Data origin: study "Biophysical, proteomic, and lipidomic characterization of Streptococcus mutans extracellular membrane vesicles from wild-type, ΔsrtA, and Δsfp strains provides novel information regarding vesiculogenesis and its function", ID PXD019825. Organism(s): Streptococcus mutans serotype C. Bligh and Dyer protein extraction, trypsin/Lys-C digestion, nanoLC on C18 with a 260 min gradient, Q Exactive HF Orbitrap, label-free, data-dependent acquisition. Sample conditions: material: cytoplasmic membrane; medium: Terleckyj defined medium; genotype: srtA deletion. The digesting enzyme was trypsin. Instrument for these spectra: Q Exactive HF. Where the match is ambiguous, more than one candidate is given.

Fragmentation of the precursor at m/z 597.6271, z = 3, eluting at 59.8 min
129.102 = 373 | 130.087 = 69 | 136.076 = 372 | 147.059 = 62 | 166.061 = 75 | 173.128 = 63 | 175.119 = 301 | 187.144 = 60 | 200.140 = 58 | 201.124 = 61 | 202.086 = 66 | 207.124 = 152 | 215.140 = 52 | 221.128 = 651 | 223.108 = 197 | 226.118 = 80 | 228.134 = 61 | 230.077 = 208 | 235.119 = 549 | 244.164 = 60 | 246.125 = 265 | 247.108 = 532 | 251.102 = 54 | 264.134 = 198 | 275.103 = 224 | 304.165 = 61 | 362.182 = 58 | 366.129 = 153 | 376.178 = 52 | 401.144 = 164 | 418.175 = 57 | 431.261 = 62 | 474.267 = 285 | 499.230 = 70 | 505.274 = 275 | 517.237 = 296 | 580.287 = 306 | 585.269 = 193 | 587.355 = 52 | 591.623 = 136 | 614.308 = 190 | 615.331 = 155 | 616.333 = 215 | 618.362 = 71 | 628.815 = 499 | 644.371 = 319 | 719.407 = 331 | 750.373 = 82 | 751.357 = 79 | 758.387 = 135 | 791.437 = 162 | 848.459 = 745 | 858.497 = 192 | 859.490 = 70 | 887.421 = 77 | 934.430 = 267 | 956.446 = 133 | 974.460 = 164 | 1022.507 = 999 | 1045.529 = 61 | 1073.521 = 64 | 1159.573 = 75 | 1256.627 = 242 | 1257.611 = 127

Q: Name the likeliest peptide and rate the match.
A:
#1 QYGSVPHC[Propionamide]GFGLGLER, highly likely, 90%

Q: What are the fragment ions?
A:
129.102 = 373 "unassigned" | 130.087 = 69 "unassigned" | 136.076 = 372 "Imm-Y" | 147.059 = 62 "unassigned" | 166.061 = 75 "unassigned" | 173.128 = 63 "unassigned" | 175.119 = 301 "y1" | 187.144 = 60 "unassigned" | 200.140 = 58 "unassigned" | 201.124 = 61 "unassigned" | 202.086 = 66 "unassigned" | 207.124 = 152 "internal PH-CO" | 215.140 = 52 "unassigned" | 221.128 = 651 "unassigned" | 223.108 = 197 "unassigned" | 226.118 = 80 "unassigned" | 228.134 = 61 "internal GLG" | 230.077 = 208 "unassigned" | 235.119 = 549 "internal PH" | 244.164 = 60 "unassigned" | 246.125 = 265 "unassigned" | 247.108 = 532 "unassigned" | 251.102 = 54 "unassigned" | 264.134 = 198 "a2" | 275.103 = 224 "b2-NH3" | 304.165 = 61 "y2" | 362.182 = 58 "unassigned" | 366.129 = 153 "unassigned" | 376.178 = 52 "b7-H2O^2" | 401.144 = 164 "unassigned" | 418.175 = 57 "b4-H2O" | 431.261 = 62 "unassigned" | 474.267 = 285 "y4" | 499.230 = 70 "unassigned" | 505.274 = 275 "unassigned" | 517.237 = 296 "b5-H2O" | 580.287 = 306 "y10^2" | 585.269 = 193 "unassigned" | 587.355 = 52 "y5" | 591.623 = 136 "precursor-H2O^3" | 614.308 = 190 "unassigned" | 615.331 = 155 "unassigned" | 616.333 = 215 "unassigned" | 618.362 = 71 "unassigned" | 628.815 = 499 "y11^2" | 644.371 = 319 "y6" | 719.407 = 331 "unassigned" | 750.373 = 82 "y14^2" | 751.357 = 79 "b7-H2O" | 758.387 = 135 "unassigned" | 791.437 = 162 "y7" | 848.459 = 745 "y8" | 858.497 = 192 "unassigned" | 859.490 = 70 "unassigned" | 887.421 = 77 "unassigned" | 934.430 = 267 "unassigned" | 956.446 = 133 "unassigned" | 974.460 = 164 "unassigned" | 1022.507 = 999 "y9" | 1045.529 = 61 "unassigned" | 1073.521 = 64 "unassigned" | 1159.573 = 75 "y10" | 1256.627 = 242 "y11" | 1257.611 = 127 "unassigned"